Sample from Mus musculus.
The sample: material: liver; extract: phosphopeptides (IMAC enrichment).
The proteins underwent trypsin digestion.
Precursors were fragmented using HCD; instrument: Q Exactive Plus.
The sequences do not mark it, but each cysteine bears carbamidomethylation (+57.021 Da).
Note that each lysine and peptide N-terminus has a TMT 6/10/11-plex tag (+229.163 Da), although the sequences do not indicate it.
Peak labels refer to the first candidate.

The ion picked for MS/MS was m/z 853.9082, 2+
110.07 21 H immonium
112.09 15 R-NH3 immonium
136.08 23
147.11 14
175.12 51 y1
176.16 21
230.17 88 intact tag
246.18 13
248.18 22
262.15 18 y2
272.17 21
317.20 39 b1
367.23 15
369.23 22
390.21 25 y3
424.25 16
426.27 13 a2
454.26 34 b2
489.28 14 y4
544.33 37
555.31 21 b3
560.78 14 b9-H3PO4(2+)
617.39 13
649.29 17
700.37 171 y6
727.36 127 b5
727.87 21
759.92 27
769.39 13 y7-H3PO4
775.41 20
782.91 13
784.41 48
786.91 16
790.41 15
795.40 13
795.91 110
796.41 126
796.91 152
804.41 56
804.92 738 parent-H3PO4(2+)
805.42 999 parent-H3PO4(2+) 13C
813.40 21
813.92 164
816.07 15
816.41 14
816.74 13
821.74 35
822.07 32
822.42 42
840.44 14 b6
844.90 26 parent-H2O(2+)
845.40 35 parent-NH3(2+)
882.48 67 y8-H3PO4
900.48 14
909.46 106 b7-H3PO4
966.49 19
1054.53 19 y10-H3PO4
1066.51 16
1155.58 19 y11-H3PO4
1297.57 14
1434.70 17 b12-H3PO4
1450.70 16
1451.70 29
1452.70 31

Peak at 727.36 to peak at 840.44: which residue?
The spacing comes out at 113.08. That corresponds to leucine or isoleucine (L/I), residue mass 113.08.

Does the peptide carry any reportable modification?
Yes, list phosphorylation on S7.

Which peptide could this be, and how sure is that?
SHTGDLS[+79.9663]PNVQSR
Certainty: very strong, 99%